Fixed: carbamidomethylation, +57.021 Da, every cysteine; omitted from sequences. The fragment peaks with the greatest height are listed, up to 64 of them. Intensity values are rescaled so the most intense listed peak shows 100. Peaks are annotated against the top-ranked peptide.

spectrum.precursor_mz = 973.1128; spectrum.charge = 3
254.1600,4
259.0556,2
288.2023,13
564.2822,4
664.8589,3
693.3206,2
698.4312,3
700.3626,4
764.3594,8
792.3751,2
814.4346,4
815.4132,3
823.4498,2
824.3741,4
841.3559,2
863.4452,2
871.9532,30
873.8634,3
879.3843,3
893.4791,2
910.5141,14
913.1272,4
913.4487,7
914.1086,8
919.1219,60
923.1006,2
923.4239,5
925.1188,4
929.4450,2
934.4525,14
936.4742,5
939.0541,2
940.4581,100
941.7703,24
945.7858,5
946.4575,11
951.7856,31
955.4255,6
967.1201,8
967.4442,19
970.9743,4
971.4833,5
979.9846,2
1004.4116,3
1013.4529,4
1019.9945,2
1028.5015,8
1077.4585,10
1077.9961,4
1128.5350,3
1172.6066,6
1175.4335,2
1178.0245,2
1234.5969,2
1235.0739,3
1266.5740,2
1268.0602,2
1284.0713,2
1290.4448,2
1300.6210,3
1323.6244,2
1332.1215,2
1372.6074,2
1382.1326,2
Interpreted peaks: 940.4581 = precursor-H3PO4+++, 951.7856 = precursor-CH4SO+++, 871.9532 = b14++, 967.4442 = precursor-NH3+++, 910.5141 = b8, 288.2023 = y2, 1028.5015 = b17-H3PO4++, 764.3594 = y6, 967.1201 = precursor-H2O+++, 1172.6066 = b10, 955.4255 = y15-H3PO4++, 971.4833 = b16-H3PO4++ isotope, 936.4742 = b15++, 700.3626 = y6-CH4SO, 254.1600 = b2, 814.4346 = b13++, 564.2822 = y4, 970.9743 = b16-H3PO4++, 824.3741 = y13-H3PO4++, 664.8589 = b11++, 1128.5350 = b19-H3PO4++, 698.4312 = b6, 1004.4116 = y15++, 879.3843 = y7, 1332.1215 = y22-H3PO4++, 863.4452 = b14-NH3++, 1266.5740 = b21-H3PO4++, 693.3206 = y5, 1290.4448 = y10, 893.4791 = b8-NH3, 1175.4335 = y9, 1372.6074 = y22-NH3++
Ranked matches:
#1 RPLFLAPDFDRWLDES[Phospho]DAEM[Oxidation]ELR (0.99)
PTMs: phosphorylation on S16 and oxidation on M20 | Theoretical neutral mass: 2916.3154 Da | Share of listed intensity explained: 61% | Backbone bonds with an ion: 13 of 22 | From protein: Very-long-chain (3R)-3-hydroxyacyl-CoA dehydratase 3 (HACD3, Q9P035) | Position in protein: 99-121 | Order not shown by the fragments: R1-P2, L3-A6, P7-D8, F9-D10, W12-L13, M20-E21, L22-R23

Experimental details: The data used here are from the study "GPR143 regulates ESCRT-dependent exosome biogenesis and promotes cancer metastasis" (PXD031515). The sample originates from Homo sapiens. The mass spectrometer used for acquisition was Q Exactive.